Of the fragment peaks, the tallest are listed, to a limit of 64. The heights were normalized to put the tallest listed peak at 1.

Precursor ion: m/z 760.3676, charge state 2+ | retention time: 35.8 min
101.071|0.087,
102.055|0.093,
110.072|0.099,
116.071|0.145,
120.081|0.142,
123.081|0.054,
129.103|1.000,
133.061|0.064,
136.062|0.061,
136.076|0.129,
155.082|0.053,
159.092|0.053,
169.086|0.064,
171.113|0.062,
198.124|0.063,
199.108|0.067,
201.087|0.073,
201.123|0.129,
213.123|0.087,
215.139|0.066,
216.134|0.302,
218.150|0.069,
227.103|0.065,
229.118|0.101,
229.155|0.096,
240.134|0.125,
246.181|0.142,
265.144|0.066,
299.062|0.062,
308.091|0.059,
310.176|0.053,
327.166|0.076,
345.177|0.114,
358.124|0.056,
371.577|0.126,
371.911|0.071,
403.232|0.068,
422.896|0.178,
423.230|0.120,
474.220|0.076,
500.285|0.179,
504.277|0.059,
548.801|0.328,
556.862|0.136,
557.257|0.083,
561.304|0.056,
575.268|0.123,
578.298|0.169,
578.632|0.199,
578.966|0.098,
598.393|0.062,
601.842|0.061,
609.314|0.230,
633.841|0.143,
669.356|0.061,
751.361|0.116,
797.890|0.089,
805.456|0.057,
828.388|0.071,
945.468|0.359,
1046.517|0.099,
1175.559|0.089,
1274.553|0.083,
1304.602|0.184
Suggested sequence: SKEETPGTEWEKV [99%]
Mods: none; Chemical formula: C66H102N16O25; Calculated monoisotopic mass: 1518.7202 Da; Precursor mass error: +0.3 ppm; Matched intensity: 29%; Protein: Clathrin light chain B (Cltb, Q6IRU5); Protein positions: 183-195
Assigned peaks: 945.47 (y8), 216.13 (b2), 1304.60 (y11), 246.18 (y2), 575.27 (b5), 751.36 (parent-18^2+), 345.18 (b3), 1046.52 (y9), 229.16 (y2-17), 102.06 (E immonium), 1175.56 (y10), 1274.55 (b11), 557.26 (b5-18), 327.17 (b3-18), 474.22 (b4), 199.11 (b2-17), 198.12 (b2-18), 561.30 (y4), 159.09 (W immonium)

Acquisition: The sample was sourced from Mus musculus. Prep note: protease digestion skipped. Fragmentation used: HCD.